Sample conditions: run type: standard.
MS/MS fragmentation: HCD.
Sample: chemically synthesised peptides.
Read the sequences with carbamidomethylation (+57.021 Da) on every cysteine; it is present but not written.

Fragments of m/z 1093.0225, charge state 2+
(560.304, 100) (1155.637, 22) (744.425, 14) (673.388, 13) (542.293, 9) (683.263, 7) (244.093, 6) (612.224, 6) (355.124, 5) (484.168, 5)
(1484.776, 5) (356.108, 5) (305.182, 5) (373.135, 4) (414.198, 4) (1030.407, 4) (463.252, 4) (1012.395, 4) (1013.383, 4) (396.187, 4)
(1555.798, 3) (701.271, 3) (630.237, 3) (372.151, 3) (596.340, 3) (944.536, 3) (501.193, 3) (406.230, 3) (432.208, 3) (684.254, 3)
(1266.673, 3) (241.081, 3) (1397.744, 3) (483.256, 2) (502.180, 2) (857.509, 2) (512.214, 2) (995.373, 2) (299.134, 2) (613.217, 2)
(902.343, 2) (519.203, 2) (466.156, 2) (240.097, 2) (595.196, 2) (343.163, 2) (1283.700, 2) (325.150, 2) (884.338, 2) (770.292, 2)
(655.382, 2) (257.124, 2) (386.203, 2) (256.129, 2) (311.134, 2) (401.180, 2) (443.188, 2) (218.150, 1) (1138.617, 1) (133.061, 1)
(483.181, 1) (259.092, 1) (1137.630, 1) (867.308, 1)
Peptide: EEDQQASNQPNSIALPGTSAK
Chance of being right: 99%
PTMs: none
Calculated monoisotopic mass: 2184.0295 Da
Error: +0.4 ppm
Explained intensity: 90%
Bond coverage: 16 of 20
Measured neutral mass: 2184.030 Da
Stretches of unproven order: D3-Q4, P10-N11, A20-K21
Peak labels:
m/z 218.150: y2
m/z 241.081: b2-H2O
m/z 244.093: int(DQ)
m/z 256.129: int(PGT)
m/z 257.124: int(QQ)
m/z 259.092: b2
m/z 299.134: int(PNS)
m/z 305.182: y3
m/z 343.163: int(PGTS)
m/z 355.124: int(EDQ-H2O)
m/z 356.108: b3-H2O
m/z 372.151: int(DQQ)
m/z 373.135: int(EDQ)
m/z 386.203: int(NSIA)
m/z 401.180: int(QASN)
m/z 406.230: y4
m/z 414.198: int(PGTSA)
m/z 443.188: int(DQQA)
m/z 463.252: y5
m/z 483.256: int(PNSIA)
m/z 484.168: b4-H2O
m/z 501.193: int(EDQQ)
m/z 502.180: b4
m/z 542.293: y6-H2O
m/z 560.304: y6
m/z 596.340: int(PNSIAL)
m/z 612.224: b5-H2O
m/z 630.237: b5
m/z 655.382: y7-H2O
m/z 673.388: y7
m/z 683.263: b6-H2O
m/z 701.271: b6
m/z 744.425: y8
m/z 770.292: b7-H2O
m/z 857.509: y9
m/z 884.338: b8-H2O
m/z 902.343: b8
m/z 944.536: y10
m/z 1012.395: b9-H2O
m/z 1013.383: b9-NH3
m/z 1030.407: b9
m/z 1137.630: y12-H2O
m/z 1138.617: y12-NH3
m/z 1155.637: y12
m/z 1266.673: y13-NH3
m/z 1283.700: y13
m/z 1397.744: y14
m/z 1484.776: y15
m/z 1555.798: y16